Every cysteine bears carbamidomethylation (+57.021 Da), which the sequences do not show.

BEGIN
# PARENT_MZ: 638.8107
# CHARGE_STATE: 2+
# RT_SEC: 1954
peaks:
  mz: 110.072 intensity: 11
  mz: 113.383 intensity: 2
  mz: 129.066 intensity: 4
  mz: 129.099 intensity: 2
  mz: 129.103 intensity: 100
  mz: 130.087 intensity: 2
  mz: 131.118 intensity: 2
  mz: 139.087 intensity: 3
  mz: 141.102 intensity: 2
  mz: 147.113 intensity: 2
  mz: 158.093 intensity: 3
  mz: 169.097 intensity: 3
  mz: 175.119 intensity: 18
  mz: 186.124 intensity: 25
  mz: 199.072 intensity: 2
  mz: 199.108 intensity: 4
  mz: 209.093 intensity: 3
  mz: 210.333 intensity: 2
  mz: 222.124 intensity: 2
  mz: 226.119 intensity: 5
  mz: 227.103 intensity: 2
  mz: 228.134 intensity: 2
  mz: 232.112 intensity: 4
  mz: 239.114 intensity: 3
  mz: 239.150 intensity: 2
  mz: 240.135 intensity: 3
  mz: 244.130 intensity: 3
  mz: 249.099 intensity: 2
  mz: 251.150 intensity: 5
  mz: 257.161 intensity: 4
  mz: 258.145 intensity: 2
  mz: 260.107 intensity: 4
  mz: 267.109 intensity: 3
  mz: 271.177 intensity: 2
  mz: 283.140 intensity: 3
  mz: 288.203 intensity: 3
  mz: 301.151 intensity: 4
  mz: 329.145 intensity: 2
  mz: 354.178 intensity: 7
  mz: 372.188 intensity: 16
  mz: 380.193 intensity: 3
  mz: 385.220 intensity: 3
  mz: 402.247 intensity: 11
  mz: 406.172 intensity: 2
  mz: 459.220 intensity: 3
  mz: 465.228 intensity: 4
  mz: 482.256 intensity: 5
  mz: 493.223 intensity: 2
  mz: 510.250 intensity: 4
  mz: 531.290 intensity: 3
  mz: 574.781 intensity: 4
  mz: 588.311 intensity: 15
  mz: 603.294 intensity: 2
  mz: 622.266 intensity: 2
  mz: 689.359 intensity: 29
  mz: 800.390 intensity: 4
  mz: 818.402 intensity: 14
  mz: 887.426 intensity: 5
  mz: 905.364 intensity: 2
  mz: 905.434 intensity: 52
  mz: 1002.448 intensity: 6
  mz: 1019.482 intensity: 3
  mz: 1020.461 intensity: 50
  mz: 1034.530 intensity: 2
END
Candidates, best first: {"AGKDSETGENIR": 0.99}
Modifications: none
Calculated monoisotopic mass: 1275.6055 Da
Explained intensity: 59%
Bond coverage: 11 of 11
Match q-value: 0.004
Source protein: Stress-70 protein, mitochondrial (Hspa9, P38647)
Position in protein: 623-634
Protein's organism: Mus musculus
Precursor neutral mass: 1275.607 Da
Cleavage: one end was not made by the enzyme
Residues whose order the peaks leave open: none
Peak labels: 129.066 is b2, 158.093 is y1-NH3, 175.119 is y1, 186.124 is internal GK, 228.134 is internal NI, 239.150 is b3-H2O, 240.135 is b3-NH3, 244.130 is internal KD, 257.161 is b3, 271.177 is y2-NH3, 288.203 is y2, 301.151 is internal GKD, 354.178 is b4-H2O, 372.188 is b4, 385.220 is y3-NH3, 402.247 is y3, 459.220 is b5, 531.290 is y4, 574.781 is y10^2, 588.311 is y5, 603.294 is y11^2, 689.359 is y6, 800.390 is y7-H2O, 818.402 is y7, 887.426 is y8-H2O, 905.434 is y8, 1002.448 is y9-H2O, 1020.461 is y9

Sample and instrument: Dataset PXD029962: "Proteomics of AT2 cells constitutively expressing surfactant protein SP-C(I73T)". The sample was taken from Mus musculus. Proteolysis was carried out with trypsin. Setup: Q Exactive HF, HCD.